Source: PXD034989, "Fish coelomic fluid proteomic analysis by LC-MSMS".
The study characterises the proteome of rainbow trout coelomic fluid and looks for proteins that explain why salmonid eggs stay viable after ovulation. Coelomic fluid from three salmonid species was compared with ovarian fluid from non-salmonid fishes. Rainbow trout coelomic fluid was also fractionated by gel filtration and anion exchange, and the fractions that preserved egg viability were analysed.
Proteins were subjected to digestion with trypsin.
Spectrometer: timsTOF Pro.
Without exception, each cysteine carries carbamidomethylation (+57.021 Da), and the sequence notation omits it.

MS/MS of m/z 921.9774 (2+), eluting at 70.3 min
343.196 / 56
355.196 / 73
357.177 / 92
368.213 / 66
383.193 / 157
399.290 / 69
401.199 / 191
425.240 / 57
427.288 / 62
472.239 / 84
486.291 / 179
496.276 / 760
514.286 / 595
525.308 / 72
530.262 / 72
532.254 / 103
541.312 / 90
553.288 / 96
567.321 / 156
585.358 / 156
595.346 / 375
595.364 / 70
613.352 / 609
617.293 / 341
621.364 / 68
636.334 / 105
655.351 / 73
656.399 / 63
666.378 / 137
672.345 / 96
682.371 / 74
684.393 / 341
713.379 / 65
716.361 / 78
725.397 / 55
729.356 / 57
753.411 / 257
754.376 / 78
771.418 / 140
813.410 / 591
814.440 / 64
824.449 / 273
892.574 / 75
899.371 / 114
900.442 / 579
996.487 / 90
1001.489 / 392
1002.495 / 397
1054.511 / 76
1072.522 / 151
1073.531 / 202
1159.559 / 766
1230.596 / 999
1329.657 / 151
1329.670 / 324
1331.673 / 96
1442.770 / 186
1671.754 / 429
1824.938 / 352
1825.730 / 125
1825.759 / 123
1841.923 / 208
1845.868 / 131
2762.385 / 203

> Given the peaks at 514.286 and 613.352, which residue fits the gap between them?
A gap of 99.066 fits valine (V), residue mass 99.068.

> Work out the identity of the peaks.
530.262 is y4, 617.293 is y5 +S, 716.361 is y6 +V, 813.410 is y7 +P, 900.442 is y8 +S, 1001.489 is y9 +T, 1072.522 is y10 +A, 1159.559 is y11 +S, 1230.596 is y12 +A, 1329.670 is y13 +V, 1442.770 is y14 +L, 401.199 is b4, 514.286 is b5 +L, 613.352 is b6 +V, 684.393 is b7 +A, 771.418 is b8 +S, 1054.511 is y10-H2O, 383.193 is b4-H2O, 496.276 is b5-H2O, 595.346 is b6-H2O, 666.378 is b7-H2O, 753.411 is b8-H2O, 824.449 is b9-H2O, 486.291 is a5, 585.358 is a6, 656.399 is a7, 357.177 is internal ATSP, 427.288 is internal LTLV, 1002.495 is y9 13C

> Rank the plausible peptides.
{"ADLTLVASATSPVSYGYK": "99%"}

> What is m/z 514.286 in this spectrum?
You are looking at b5 at m/z 514.286, which corresponds to the first 5 residues (ADLTL), charge 1+.

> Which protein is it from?
Alpha-2-macroglobulin-like protein 1 (LOC113057409, A0A6P6L7T1, Carassius auratus), residues 422 to 439.

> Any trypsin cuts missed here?
Missed sites: 0.